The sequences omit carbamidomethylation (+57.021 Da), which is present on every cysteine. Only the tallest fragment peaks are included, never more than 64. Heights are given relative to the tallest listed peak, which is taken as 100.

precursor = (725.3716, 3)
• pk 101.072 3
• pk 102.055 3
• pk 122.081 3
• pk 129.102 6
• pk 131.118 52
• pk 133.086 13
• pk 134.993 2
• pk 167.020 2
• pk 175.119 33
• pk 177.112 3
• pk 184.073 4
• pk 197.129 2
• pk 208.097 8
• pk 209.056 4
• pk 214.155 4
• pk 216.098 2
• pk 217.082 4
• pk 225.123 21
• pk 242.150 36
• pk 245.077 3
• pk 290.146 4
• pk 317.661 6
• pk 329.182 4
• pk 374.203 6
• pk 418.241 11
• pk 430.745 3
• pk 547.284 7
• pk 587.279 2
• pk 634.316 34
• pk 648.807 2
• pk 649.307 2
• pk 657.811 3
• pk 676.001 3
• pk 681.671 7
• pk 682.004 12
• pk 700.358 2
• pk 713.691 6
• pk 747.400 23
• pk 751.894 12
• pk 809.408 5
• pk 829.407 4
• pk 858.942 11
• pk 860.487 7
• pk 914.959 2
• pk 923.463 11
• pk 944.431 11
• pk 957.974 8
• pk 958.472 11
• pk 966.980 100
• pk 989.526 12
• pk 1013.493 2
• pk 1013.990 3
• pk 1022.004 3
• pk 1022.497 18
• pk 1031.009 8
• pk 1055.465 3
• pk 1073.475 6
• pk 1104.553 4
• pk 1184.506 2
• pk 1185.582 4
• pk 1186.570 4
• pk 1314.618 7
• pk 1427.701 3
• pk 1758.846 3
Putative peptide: LQSEVDRLEDELLSEKDR
ID confidence: almost certain, 99%
Not ruled out: none found
Mods: none; Calculated monoisotopic mass: 2173.0863 Da; Precursor mass error: +3.1 ppm; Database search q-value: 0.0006; Order not fixed by the main ion series: R7-E9
Fragment annotation: 101.072 imm Q, 102.055 imm E, 175.119 y1, 214.155 a2, 216.098 int QS, 217.082 int SE, 225.123 b2-NH3, 242.150 b2, 245.077 int ED, 290.146 y2, 317.661 y5++, 329.182 b3, 374.203 y6++, 418.241 y3, 430.745 y7++, 547.284 y4, 634.316 y5, 648.807 b11-H2O++, 649.307 b11-H2O++ iso1, 657.811 b11++, 747.400 y6, 751.894 y12++, 809.408 y13++, 858.942 y14++, 860.487 y7, 923.463 y15++, 957.974 y16-H2O++, 958.472 y16-NH3++, 966.980 y16++, 989.526 y8, 1022.004 y17-H2O++, 1022.497 y17-NH3++, 1031.009 y17++, 1104.553 y9, 1185.582 b10, 1314.618 b11, 1427.701 b12

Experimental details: The sample was obtained from Macrostomum lignano. Conditions of this sample: strain: DV1. Peptides were produced with trypsin as the protease. Data were collected with HCD fragmentation on Q Exactive.